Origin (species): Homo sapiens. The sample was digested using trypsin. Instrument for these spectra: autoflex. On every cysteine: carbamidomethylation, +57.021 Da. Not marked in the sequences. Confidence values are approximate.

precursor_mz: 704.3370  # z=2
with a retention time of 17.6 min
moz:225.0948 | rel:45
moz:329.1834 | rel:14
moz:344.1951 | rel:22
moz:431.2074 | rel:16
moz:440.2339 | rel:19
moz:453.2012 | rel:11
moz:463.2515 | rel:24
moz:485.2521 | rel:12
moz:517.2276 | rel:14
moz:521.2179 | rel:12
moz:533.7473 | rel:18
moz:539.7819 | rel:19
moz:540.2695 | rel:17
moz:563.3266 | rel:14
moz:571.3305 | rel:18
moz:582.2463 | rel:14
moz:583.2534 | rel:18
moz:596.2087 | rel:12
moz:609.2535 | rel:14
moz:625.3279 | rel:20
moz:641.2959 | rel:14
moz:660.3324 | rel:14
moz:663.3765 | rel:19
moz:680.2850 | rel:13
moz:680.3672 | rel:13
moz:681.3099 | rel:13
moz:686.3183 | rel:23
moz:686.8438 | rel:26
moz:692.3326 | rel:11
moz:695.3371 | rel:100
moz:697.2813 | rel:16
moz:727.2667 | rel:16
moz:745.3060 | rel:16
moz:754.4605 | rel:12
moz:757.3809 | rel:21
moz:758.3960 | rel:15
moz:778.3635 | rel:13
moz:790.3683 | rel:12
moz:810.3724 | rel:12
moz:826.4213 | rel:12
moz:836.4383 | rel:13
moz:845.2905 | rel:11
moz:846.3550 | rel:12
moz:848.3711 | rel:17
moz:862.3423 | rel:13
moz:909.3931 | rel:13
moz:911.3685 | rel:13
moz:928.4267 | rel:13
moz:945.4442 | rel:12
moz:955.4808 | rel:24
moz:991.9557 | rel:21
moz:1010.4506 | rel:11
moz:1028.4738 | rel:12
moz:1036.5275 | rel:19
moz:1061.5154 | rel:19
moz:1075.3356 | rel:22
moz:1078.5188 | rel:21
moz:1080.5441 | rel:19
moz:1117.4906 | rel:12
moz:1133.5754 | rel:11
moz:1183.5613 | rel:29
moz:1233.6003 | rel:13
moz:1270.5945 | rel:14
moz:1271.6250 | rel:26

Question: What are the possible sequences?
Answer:
1. HSDLEYTVTSQK (prob. 99%)

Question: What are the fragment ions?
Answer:
b2 225.0948
y3-H2O 344.1951
b4 453.2012
y4 463.2515
int. DLEY 521.2179
b5 582.2463
y6 663.3765
parent-H2O²⁺ 695.3371
b6 745.3060
y7 826.4213
b7 846.3550
b8 945.4442
y8 955.4808
b9-H2O 1028.4738
y10 1183.5613
y11 1270.5945

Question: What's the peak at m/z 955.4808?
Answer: The peak at m/z 955.4808 belongs to y8, i.e. the last 8 residues (EYTVTSQK), charge 1+.

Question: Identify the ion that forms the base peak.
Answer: What appears at m/z 695.3371 is parent-H2O²⁺, namely the whole peptide after loss of water.